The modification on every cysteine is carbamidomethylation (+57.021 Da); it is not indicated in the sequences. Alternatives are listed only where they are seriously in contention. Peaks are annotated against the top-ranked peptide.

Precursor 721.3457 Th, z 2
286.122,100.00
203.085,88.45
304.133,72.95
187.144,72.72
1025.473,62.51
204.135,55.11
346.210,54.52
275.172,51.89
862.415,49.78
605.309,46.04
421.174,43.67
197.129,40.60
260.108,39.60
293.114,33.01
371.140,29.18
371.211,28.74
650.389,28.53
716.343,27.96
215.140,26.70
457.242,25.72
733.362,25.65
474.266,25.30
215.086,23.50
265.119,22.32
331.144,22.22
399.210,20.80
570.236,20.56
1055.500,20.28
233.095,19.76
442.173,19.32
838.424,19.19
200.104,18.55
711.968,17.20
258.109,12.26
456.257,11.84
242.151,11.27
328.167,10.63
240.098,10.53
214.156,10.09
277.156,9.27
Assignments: 187.14 = internal TL-CO; 197.13 = internal TL-H2O; 200.10 = internal QA; 203.09 = b(2); 204.14 = y(2); 215.09 = internal MT-H2O; 215.14 = internal TL; 233.10 = internal MT; 240.10 = internal EQ-H2O; 258.11 = internal EQ; 260.11 = internal QM; 265.12 = internal YE-CO; 275.17 = y(3); 277.16 = internal LY; 286.12 = b(3)-H2O; 293.11 = internal YE; 304.13 = b(3); 331.14 = internal MQA; 346.21 = y(4); 399.21 = b(4)-H2O; 421.17 = internal YEQ; 457.24 = y(5)-NH3; 474.27 = y(5); 605.31 = y(6); 716.34 = y(7)-NH3; 733.36 = y(7); 862.42 = y(8); 1025.47 = y(9)
Peptide call: AMTLYEQMQAAGK
Probability correct: 0.99
Chemical formula: C61H100N16O20S2; Calculated mass: 1440.6741 Da; Backbone bonds with an ion: 10 of 12; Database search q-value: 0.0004; Precursor neutral mass: 1440.677 Da; Order not shown by the fragments: A1-M2, G12-K13

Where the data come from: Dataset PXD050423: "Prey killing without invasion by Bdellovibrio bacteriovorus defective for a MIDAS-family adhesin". The sample: organism: Escherichia coli prey with Bdellovibrio bacteriovorus predator; strain: B. bacteriovorus HD100 Δbd0875 on E. coli S17-1; material: empty bdelloplasts enriched by Percoll gradient; genotype: predator deletion of bd0875 (MIDAS adhesin). Peptides were generated by digestion with trypsin. The peptide ions were fragmented by HCD; the mass spectrometer was Q Exactive.